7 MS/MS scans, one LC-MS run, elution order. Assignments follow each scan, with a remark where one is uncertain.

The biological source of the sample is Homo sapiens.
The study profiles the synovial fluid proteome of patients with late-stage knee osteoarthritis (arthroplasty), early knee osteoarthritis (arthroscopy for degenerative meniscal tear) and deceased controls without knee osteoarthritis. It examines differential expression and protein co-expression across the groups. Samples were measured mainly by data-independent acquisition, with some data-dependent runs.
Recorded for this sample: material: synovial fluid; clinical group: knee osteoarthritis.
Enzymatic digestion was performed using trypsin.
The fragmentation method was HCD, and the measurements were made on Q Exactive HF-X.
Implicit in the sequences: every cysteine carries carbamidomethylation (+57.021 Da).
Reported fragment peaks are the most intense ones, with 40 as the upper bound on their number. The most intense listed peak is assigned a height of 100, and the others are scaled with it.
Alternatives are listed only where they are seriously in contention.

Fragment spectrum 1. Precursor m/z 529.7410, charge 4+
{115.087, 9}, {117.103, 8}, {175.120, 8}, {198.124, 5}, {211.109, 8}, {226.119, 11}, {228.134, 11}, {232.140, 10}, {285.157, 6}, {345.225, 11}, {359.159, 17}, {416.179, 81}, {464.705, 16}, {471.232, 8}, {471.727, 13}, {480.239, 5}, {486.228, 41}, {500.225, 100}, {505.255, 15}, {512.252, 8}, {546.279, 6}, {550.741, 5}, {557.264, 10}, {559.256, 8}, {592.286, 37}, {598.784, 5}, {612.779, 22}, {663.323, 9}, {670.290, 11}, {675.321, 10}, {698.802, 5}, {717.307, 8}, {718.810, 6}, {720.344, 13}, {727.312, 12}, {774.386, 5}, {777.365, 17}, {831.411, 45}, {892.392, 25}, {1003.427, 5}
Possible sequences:
* TMTTNSSDPFLNSGTYHSR [uncertain]
Peak annotations:
m/z 175.12: y1+
m/z 663.32: y5+
m/z 720.34: y6+

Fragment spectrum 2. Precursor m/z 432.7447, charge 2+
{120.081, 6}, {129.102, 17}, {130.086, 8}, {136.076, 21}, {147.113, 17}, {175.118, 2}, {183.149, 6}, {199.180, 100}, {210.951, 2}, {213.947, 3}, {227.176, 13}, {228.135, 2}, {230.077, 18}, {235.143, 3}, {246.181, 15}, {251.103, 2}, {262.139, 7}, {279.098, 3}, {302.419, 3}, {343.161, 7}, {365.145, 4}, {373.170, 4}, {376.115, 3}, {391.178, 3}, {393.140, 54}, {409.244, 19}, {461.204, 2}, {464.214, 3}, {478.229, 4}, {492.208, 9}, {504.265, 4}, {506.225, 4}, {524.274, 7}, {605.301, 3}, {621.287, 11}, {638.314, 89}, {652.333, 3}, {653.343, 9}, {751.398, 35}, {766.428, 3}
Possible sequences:
* LINDYVK [secure]
Peak annotations:
m/z 129.10: y1-H2O+
m/z 130.09: y1-NH3+
m/z 136.08: Imm-Y
m/z 147.11: y1+
m/z 199.18: a2+
m/z 227.18: b2+
m/z 228.14: internal-IN
m/z 230.08: internal-ND
m/z 246.18: y2+
m/z 251.10: internal-DY-CO
m/z 279.10: internal-DY
m/z 343.16: internal-IND
m/z 393.14: internal-NDY
m/z 409.24: y3+
m/z 492.21: internal-NDYV
m/z 506.23: internal-INDY
m/z 524.27: y4+
m/z 621.29: y5-NH3+
m/z 638.31: y5+
m/z 751.40: y6+

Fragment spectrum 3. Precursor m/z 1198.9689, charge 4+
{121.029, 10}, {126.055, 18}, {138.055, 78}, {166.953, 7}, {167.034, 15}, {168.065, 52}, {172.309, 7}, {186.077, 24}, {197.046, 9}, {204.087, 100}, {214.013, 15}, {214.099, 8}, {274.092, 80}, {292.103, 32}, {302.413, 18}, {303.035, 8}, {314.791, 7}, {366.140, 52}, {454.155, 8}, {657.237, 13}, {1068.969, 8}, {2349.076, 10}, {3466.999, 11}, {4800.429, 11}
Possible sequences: unassigned

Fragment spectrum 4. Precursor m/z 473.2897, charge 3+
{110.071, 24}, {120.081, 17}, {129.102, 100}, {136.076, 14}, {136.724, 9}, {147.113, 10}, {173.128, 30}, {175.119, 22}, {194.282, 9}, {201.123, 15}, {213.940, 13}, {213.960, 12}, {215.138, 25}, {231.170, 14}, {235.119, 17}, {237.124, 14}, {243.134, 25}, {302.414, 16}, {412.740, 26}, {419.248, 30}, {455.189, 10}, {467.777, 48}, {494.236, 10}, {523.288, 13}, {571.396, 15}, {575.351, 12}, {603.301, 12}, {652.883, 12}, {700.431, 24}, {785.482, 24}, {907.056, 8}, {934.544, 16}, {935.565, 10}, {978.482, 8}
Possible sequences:
* LKLEPHEGLLLR [secure]
Peak annotations:
m/z 110.07: Imm-H
m/z 175.12: y1+
m/z 419.25: y7++
m/z 467.78: y8++
m/z 523.29: y9-H2O++
m/z 571.40: y5+
m/z 652.88: y11++
m/z 700.43: y6+
m/z 934.54: y8+

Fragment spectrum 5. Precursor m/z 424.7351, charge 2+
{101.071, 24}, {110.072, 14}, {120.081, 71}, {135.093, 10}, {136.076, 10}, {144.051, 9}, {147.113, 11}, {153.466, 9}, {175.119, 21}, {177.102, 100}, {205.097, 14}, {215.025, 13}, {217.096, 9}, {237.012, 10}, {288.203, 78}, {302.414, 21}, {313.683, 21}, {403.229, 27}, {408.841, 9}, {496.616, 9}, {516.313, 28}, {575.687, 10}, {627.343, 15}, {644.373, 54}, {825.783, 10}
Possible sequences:
* GFQLDLR [probable]
Peak annotations:
m/z 101.07: Imm-Q
m/z 120.08: Imm-F
m/z 175.12: y1+
m/z 177.10: a2+
m/z 205.10: b2+
m/z 288.20: y2+
m/z 313.68: y5-H2O++
m/z 403.23: y3+
m/z 516.31: y4+
m/z 627.34: y5-NH3+
m/z 644.37: y5+

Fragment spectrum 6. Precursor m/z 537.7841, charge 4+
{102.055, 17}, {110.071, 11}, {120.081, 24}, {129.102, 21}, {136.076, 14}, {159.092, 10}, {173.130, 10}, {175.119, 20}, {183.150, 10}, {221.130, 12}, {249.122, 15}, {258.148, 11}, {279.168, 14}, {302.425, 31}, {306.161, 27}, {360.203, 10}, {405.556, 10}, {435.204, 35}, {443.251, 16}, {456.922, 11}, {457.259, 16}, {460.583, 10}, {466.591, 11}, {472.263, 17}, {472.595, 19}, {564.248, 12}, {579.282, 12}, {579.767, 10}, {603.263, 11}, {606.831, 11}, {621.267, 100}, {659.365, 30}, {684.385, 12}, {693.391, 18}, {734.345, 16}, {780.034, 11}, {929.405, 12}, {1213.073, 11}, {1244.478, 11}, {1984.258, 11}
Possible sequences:
* (pyro)-QKLHELQEKLSPLGEEMR [probable]
Peak annotations:
m/z 102.06: Imm-E
m/z 110.07: Imm-H
m/z 175.12: y1+
m/z 258.15: internal-EK
m/z 306.16: y2+
m/z 435.20: y3+
m/z 472.26: b12+++
m/z 472.60: b12+++ iso1
m/z 564.25: y4+
m/z 603.26: y5-H2O+
m/z 621.27: y5+
m/z 659.37: b11++
m/z 734.35: y6+

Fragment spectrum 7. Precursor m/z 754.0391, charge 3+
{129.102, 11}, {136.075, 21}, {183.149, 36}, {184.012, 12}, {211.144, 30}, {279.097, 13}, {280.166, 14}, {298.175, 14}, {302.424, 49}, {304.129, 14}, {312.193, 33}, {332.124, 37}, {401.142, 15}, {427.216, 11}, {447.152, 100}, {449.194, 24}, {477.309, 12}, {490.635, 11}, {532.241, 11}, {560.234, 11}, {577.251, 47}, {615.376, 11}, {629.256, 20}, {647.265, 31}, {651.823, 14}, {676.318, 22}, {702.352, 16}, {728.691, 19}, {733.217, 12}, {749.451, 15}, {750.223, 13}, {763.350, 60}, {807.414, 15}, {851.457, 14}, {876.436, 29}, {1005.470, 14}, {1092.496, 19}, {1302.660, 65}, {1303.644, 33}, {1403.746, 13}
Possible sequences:
* (pyro)-QGYDLSPLTPLSELSVQCNR [secure]
Peak annotations:
m/z 136.08: Imm-Y
m/z 183.15: internal-PL-CO
m/z 211.14: internal-PL
m/z 279.10: internal-YD
m/z 280.17: internal-LSP-H2O
m/z 298.18: internal-LSP
m/z 304.13: a3+
m/z 312.19: internal-PLT
m/z 332.12: b3+
m/z 427.22: internal-PLSE
m/z 447.15: b4+
m/z 449.19: y3+
m/z 532.24: a5+
m/z 560.23: b5+
m/z 577.25: y4+
m/z 629.26: b6-H2O+
m/z 647.27: b6+
m/z 651.82: y11++
m/z 676.32: y5+
m/z 702.35: y12++
m/z 763.35: y6+
m/z 807.41: y14++
m/z 876.44: y7+
m/z 1005.47: y8+
m/z 1092.50: y9+
m/z 1302.66: y11+